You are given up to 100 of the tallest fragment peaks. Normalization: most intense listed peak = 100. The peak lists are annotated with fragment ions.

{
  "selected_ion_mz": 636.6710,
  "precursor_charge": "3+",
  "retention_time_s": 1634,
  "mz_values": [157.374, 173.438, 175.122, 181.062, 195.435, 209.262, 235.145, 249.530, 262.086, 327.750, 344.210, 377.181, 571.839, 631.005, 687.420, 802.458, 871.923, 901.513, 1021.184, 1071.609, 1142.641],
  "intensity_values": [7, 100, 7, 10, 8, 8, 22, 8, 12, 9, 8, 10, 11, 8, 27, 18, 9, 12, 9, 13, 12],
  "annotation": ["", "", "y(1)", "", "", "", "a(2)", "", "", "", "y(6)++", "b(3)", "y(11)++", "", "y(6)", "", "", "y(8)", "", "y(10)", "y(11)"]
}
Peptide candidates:
1. YVNM[Oxidation]IEAGIVDPTKVSR (0.90)
Mods: oxidation on M4; Elemental formula: C83H138N22O27S; Precursor mass error: +4.7 ppm; Matched intensity: 37%; Bond coverage: 6 of 16; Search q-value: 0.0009; Protein match: Chaperonin GroEL (groEL, Q18CT5); Protein positions: 484-500; Organism: Clostridioides difficile; Precursor neutral mass: 1906.991 Da; Order not fixed by the main ion series: Y1-N3, M4-E6, G8-I9, V10-D11, P12-S16

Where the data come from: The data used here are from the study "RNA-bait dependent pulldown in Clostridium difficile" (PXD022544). Biological source: Clostridioides difficile 630. Experimental condition: strain: 630; material: cell lysate; extract: RNA-bait pull-down eluate (streptavidin beads). The proteins underwent trypsin digestion. Fragment spectra were generated by HCD and measured on Orbitrap Fusion.